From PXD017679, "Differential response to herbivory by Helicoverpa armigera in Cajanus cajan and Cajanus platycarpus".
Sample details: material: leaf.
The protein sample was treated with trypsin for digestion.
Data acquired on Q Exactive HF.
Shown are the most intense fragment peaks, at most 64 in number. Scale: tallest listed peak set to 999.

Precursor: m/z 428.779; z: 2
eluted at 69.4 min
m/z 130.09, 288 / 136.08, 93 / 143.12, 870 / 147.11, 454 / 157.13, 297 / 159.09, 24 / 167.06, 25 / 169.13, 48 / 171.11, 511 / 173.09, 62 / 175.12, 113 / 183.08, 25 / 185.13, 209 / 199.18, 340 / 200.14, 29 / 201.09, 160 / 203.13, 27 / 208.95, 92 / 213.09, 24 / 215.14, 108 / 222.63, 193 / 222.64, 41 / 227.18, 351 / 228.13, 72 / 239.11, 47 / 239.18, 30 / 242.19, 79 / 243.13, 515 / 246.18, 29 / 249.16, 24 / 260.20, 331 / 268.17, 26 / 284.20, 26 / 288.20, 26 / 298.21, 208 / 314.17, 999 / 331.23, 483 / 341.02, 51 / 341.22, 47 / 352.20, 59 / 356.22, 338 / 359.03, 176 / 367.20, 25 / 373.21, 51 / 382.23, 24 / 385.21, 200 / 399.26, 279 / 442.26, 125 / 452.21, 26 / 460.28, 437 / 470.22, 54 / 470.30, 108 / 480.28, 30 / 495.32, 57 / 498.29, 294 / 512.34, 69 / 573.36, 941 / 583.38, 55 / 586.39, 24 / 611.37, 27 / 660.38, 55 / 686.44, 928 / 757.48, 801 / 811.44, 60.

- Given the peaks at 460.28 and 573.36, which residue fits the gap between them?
  It works out to 113.08, which fits leucine or isoleucine (L/I) (residue mass 113.08).

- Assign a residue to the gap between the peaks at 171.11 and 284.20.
  Gap 113.09: leucine or isoleucine (L/I), residue mass 113.08.

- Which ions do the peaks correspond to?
  147.11  y1+
260.20  y2+
331.23  y3+
460.28  y4+
573.36  y5+
686.44  y6+
757.48  y7+
171.11  b2+
284.20  b3+
130.09  y1-NH3+
242.19  y2-H2O+
442.26  y4-H2O+
143.12  a2+
157.13  int(AI-CO)
173.09  int(EA-CO)
183.08  int(EA-H2O)
185.13  int(AI)
199.18  int(IL-CO)
201.09  int(EA)
215.14  int(LE-CO)
227.18  int(IL)
243.13  int(LE)
298.21  int(AIL)
314.17  int(LEA)
356.22  int(ILE)

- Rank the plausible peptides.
  VAILEAIK - confident

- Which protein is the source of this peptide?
  NAD(P)H-dependent 6'-deoxychalcone synthase (KK1_048037, A0A151QMS2), residues 38 to 45.

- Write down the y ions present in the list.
  y1, y2, y3, y4, y5, y6 and y7.

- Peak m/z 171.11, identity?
  At m/z 171.11 the ion is b2+, which denotes the first 2 residues (VA), charge 1+.

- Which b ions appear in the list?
  b2 and b3.